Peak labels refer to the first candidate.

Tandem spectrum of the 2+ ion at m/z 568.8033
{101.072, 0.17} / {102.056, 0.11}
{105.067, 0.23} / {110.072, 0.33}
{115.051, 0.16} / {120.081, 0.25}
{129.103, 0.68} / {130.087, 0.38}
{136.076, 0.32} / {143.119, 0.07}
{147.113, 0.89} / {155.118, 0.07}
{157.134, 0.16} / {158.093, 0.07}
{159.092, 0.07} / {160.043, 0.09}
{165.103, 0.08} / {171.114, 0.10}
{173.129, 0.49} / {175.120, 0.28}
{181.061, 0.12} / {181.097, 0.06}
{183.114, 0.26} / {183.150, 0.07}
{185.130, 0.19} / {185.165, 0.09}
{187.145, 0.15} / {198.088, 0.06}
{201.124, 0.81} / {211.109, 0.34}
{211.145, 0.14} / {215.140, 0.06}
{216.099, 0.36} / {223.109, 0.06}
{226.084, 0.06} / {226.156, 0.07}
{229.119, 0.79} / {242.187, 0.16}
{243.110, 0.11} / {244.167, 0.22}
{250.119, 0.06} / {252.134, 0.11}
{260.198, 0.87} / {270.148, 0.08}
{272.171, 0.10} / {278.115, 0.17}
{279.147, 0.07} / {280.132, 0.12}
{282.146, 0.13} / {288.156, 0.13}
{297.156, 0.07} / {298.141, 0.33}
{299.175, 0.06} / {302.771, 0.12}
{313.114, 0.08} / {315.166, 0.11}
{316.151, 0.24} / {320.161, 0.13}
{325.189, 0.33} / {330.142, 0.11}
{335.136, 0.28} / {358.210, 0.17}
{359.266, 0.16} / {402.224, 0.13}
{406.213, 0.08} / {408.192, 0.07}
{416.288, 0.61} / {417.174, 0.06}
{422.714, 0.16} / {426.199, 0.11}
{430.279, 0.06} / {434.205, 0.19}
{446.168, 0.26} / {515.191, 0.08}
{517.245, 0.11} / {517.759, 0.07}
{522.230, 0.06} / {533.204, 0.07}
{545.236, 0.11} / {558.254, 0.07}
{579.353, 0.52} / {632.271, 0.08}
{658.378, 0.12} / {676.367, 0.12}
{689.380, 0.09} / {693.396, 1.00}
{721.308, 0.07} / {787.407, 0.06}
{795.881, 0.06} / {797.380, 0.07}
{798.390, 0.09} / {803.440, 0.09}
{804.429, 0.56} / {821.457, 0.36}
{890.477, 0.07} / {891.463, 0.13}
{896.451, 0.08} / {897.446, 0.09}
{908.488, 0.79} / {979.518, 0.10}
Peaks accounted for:
y1 +K 147.113
y2 +L 260.198
y3 +V 359.266
y4 +G 416.288
y5 +Y 579.353
y6 +N 693.396
y7 +Q 821.457
y8 +S 908.488
b2 +[+27.9949]-SL 229.119
b3 +S 316.151
b5 +QN 558.254
y1-H2O 129.103
y1-NH3 130.087
y2-H2O 242.187
y6-NH3 676.367
y7-NH3 804.429
y8-H2O 890.477
y8-NH3 891.463
b2-H2O 211.109
b3-H2O 298.141
b4-H2O 426.199
a2 201.124
a3 288.156
int(SQ-H2O) 198.088
int(SQ) 216.099
int(QN) 243.110
int(NY-CO) 250.119
int(NY) 278.115
int(YGV) 320.161
int(SQN) 330.142
int(NYG) 335.136
int(NYGV) 434.205
imm. Q 101.072
imm. Y 136.076
Leading candidate: [+27.9949]-SLSQNYGVLK - very likely
Modifications: formylation on the N-terminus | Theoretical neutral mass: 1135.5873 Da | Precursor mass error: +4.1 ppm | Explained intensity: 60% | Backbone bonds with an ion: 8 of 9 | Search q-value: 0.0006 | Observed mass: 1135.592 Da | Order not shown by the fragments: S1-L2

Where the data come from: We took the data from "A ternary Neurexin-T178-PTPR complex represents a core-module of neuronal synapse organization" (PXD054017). Species in the dataset: Mus musculus and Rattus norvegicus. The digestion used trypsin. Fragmentation: HCD.